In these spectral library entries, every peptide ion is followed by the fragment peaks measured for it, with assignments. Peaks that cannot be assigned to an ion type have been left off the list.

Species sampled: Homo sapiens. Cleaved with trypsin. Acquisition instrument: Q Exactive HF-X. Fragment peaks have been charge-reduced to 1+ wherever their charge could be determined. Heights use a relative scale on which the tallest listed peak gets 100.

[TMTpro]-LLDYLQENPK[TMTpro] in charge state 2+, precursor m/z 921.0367
136.076	13	imm Y
229.119	5	int LD
305.215	56	intact tag
390.304	20	a1
418.299	37	b1
451.321	79	y1
531.384	21	b2
548.374	100	y2
646.411	51	b3
662.417	13	y3
781.480	11	a4
791.460	11	y4
809.474	35	b4
902.490	5	y5-NH3
912.530	5	precursor-NH3²⁺
1050.615	9	b6
1179.659	13	b7
1293.703	17	b8
1423.775	7	y9
Conf.: 99%

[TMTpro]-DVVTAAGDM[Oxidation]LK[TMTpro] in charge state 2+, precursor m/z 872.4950
305.214	37	intact tag
420.242	100	b1
451.321	77	y1
491.316	25	a2
519.311	69	b2
564.405	22	y2
590.384	15	a3
618.379	60	b3
647.442	48	y3-CH4SO
701.417	16	b4-H2O
711.441	12	y3
719.427	39	b4
762.470	16	a5
772.453	20	b5-H2O
790.464	34	b5
819.491	32	y5-CH4SO
861.502	38	b6
883.488	14	y5
890.528	32	a7
918.523	11	b7
954.527	12	y6
961.565	25	y7-CH4SO
1025.564	8	y7
1033.550	48	b8
1062.613	33	y8-CH4SO
1116.586	17	b9-CH4SO
1126.612	9	y8
1161.681	14	y9-CH4SO
1229.671	11	b10-CH4SO
1260.745	13	y10-CH4SO
1743.972	52	precursor
Conf.: 99%

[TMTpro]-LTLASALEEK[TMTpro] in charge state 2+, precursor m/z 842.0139
305.214	76	intact tag
390.304	27	a1
418.299	72	b1
451.321	100	y1
519.347	34	b2
562.352	28	y2-H2O
580.364	21	y2
614.421	11	b3-H2O
632.431	30	b3
703.469	40	b4
709.407	24	y3
772.487	7	b5-H2O
790.502	20	b5
822.490	24	y4
861.541	19	b6
893.523	9	y5
974.623	22	b7
980.561	25	y6
1051.599	24	y7
1103.665	16	b8
1164.675	7	y8
1232.709	15	b9
1265.727	18	y9
1683.024	85	precursor
Conf.: 99%

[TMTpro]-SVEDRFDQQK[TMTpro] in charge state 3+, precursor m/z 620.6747
120.081	32	imm F
305.214	39	intact tag
392.247	21	b1
419.204	13	int DRF
451.321	61	y1
491.316	22	b2
534.231	9	int DRFD
562.352	10	y2-NH3
579.380	12	y2
690.411	19	y3-NH3
707.439	29	y3
735.386	28	b4
874.460	18	b5-NH3
891.486	10	b5
1125.635	35	y6
1136.553	9	b7-NH3
1153.582	76	b7
1240.658	24	y7
1381.699	8	a9
1409.699	11	b9
1860.014	100	precursor
Conf.: 99%

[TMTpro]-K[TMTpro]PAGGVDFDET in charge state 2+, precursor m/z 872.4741
120.066	7	y1
120.081	8	imm F
231.098	16	y2-H2O
283.140	10	int PAGG
305.214	31	intact tag
329.145	5	int GGVD
346.125	5	y3-H2O
378.129	8	int DFD
382.209	12	int PAGGV
497.236	20	int PAGGVD
709.522	26	a1
737.517	94	b1
877.612	9	a3
905.608	18	b3
962.628	9	b4
1007.432	35	y10
1019.651	31	b5
1090.724	24	a6
1118.720	20	b6
1233.746	100	b7
1352.819	11	a8
1380.815	12	b8
1495.842	73	b9
1596.890	7	a10
1624.884	18	b10
1743.941	35	precursor
Conf.: 99%

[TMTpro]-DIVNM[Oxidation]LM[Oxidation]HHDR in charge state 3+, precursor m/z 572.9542
110.072	53	imm H
112.087	4	imm R-NH3
158.092	5	y1-NH3
175.119	72	y1
214.106	3	y3²⁺
214.119	6	int VN
253.093	7	int HD
262.086	5	int NM[Oxidation]
275.125	6	int HH
290.146	24	y2
305.214	7	intact tag
390.152	3	int HHD
410.179	12	y3-NH3
420.242	80	b1
427.205	46	y3
505.331	13	a2
533.327	100	b2
547.237	5	y4-NH3
564.264	65	y4
604.400	7	a3
632.395	63	b3
647.302	61	y5-CH4SO
711.300	9	y5
718.443	6	a4
746.438	53	b4
760.386	28	y6-CH4SO
824.385	4	y6
829.475	23	b5-CH4SO
893.473	18	b5
907.420	9	y7-CH4SO
942.560	3	b6-CH4SO
1021.464	11	y8-CH4SO
1120.533	3	y9-CH4SO
Conf.: 99%